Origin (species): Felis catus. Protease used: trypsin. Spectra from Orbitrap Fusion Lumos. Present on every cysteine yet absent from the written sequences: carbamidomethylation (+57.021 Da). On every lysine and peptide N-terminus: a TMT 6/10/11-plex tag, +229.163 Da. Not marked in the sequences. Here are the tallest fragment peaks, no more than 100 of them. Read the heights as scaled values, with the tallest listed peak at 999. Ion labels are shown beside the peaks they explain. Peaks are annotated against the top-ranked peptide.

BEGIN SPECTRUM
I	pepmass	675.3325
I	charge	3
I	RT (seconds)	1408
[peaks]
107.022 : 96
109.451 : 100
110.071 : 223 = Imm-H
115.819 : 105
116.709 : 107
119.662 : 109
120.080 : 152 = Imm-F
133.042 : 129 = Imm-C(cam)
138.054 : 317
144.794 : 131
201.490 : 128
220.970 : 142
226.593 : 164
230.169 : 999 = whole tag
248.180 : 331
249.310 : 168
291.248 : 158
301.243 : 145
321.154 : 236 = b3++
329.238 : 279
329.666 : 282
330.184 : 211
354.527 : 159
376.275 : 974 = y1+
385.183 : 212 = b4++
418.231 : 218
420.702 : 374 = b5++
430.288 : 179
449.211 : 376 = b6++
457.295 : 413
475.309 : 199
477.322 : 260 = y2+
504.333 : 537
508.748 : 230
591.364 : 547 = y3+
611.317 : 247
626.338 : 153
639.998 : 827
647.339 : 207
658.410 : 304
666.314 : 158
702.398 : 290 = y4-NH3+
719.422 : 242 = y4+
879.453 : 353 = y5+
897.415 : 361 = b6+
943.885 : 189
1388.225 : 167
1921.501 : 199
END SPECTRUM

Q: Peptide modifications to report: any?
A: No, none.

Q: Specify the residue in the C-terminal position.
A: K = lysine.

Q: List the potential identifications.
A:
* HNCQAGFTCQNTK, 99%

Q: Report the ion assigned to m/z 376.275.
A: m/z 376.275 is assigned as y1+, that is, the last residue (K), charge 1+.

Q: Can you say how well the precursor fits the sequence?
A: Calculation gives m/z 675.3329, hence an error of -0.6 ppm.

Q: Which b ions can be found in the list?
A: b3, b4, b5 and b6.